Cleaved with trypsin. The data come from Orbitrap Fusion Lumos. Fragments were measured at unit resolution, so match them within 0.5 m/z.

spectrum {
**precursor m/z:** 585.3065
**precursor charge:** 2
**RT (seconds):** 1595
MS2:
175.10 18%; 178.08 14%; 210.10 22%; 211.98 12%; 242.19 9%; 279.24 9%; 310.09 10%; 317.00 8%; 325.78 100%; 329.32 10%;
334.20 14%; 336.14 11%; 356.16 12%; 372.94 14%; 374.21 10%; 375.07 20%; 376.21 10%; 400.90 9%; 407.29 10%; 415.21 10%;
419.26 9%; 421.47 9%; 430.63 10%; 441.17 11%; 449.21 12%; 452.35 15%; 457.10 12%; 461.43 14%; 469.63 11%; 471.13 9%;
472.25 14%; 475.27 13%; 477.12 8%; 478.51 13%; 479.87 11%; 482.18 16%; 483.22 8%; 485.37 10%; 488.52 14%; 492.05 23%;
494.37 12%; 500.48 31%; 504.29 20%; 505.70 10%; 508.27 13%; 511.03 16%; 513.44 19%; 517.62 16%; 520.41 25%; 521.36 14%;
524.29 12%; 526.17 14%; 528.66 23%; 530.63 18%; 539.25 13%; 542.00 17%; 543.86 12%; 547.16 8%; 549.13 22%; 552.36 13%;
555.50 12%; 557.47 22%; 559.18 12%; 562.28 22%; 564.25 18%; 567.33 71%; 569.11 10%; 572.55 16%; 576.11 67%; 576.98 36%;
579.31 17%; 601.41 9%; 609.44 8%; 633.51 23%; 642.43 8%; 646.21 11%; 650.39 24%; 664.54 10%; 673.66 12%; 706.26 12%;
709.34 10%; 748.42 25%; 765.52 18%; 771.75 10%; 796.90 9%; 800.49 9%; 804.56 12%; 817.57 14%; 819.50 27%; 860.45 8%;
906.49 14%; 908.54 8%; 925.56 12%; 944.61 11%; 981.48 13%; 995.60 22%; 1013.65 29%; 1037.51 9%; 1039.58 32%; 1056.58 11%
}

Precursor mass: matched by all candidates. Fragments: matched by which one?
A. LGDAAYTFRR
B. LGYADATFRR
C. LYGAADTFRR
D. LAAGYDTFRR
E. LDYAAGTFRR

Result: B, LGYADATFRR. Count the b and y ions that match: 8 for A, 12 for B, 8 for C, 6 for D and 7 for E.

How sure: 0.99
Marked peaks: {"y1": 175.10, "y5²⁺": 325.78, "b3": 334.20, "y3": 478.51, "y8²⁺": 500.48, "b5": 520.41, "precursor-H2O²⁺": 576.11, "y4": 579.31, "y5": 650.39, "y6": 765.52, "b9": 995.60, "y9-NH3": 1039.58, "y9": 1056.58}